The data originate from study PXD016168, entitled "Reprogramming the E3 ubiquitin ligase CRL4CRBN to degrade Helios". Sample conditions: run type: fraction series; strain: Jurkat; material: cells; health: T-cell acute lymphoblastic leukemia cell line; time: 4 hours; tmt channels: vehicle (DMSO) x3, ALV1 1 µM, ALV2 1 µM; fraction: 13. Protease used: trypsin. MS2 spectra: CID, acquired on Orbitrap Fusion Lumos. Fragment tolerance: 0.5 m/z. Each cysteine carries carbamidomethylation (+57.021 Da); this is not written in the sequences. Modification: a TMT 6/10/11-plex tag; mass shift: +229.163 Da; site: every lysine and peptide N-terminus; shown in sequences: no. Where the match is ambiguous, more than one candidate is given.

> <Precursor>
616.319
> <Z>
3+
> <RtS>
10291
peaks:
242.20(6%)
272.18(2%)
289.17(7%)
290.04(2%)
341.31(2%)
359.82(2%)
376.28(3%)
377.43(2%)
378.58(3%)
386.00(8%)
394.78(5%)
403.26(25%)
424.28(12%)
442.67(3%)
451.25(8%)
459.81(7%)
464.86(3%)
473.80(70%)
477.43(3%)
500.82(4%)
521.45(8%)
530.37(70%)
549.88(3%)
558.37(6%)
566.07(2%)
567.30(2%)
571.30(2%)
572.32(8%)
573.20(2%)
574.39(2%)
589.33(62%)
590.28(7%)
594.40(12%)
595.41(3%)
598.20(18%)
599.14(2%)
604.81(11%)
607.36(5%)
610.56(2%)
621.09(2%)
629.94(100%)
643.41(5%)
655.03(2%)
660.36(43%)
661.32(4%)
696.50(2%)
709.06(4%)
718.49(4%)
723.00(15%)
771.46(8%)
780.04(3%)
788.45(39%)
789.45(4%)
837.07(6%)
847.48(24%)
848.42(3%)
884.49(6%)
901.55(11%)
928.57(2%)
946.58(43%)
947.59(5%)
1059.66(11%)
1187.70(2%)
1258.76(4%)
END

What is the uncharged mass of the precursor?
1845.935 Da, from (m/z − 1.00728) × 3.

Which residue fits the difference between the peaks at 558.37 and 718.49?
The spacing comes out at 160.12. That corresponds to cysteine (C) with carbamidomethylation, residue mass 160.03.

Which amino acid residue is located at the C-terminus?
Arginine, symbol R.

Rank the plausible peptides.
QSLCEVLQAWNNR
How sure: confident

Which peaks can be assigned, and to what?
y2 (289.17), y6^2+ (394.78), y3 (403.26), b5^2+ (424.28), y7^2+ (451.25), b6-H2O^2+ (464.86), b6^2+ (473.80), y8^2+ (500.82), b7-H2O^2+ (521.45), a3 or b7^2+ (530.37), b3 (558.37), y4-H2O (571.30), y4-NH3 (572.32), y4-NH3 M+1 (573.20), y4 (589.33), y4 M+1 (590.28), b8^2+ (594.40), b9^2+ (629.94), y5-NH3 (643.41), y5 (660.36), y5 M+1 (661.32), b4 (718.49), b10^2+ (723.00), b11^2+ (780.04), y6 (788.45), y6 M+1 (789.45), b12^2+ (837.07), b5 (847.48), b5 M+1 (848.42), y7-NH3 (884.49), y7 (901.55), b6-H2O (928.57), b6 (946.58), b6 M+1 (947.59), b7 (1059.66), b8 (1187.70), b9 (1258.76)

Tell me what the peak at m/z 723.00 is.
The peak at m/z 723.00 is b10^2+: the first 10 residues (QSLCEVLQAW), charge 2+.